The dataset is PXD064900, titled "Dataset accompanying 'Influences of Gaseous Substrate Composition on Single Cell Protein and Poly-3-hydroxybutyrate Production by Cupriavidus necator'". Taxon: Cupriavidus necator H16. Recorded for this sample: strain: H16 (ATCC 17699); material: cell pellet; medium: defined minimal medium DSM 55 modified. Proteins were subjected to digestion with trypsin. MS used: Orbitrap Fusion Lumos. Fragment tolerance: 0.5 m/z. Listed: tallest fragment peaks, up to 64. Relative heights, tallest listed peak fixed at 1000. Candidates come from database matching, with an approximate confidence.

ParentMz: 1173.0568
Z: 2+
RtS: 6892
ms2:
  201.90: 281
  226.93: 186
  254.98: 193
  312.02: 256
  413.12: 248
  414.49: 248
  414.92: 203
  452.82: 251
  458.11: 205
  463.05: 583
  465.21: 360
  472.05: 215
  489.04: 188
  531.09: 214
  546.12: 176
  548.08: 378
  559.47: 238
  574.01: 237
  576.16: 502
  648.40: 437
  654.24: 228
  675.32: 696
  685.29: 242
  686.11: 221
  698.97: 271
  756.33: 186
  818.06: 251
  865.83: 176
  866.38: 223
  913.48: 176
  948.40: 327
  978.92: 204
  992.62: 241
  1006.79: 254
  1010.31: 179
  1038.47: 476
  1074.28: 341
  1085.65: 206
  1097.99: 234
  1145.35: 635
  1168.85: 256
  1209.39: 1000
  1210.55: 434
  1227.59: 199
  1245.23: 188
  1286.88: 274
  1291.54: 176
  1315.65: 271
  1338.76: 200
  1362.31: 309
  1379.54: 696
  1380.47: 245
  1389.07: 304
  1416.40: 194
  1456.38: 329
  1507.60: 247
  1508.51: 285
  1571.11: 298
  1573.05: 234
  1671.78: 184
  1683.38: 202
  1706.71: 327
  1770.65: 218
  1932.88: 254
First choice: YVEALVYQAVAENM(ox)ASEQSAR (0.90)
PTMs: oxidation on M14 | Chemical formula: C100H157N27O36S | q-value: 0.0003 | Source protein: ATP synthase gamma chain (atpG, Q0K5M6) | Position in protein: 227-247 | Species: Cupriavidus necator
Identified fragments: 1209.39 = y11 | 1379.54 = y13 | 1507.60 = y14 | 463.05 = b4 | 576.16 = b5 | 675.32 = b6 | 1291.54 = y12-17 | 948.40 = b8-18 | 1210.55 = y11 M+1 | 1380.47 = y13 M+1 | 1508.51 = y14 M+1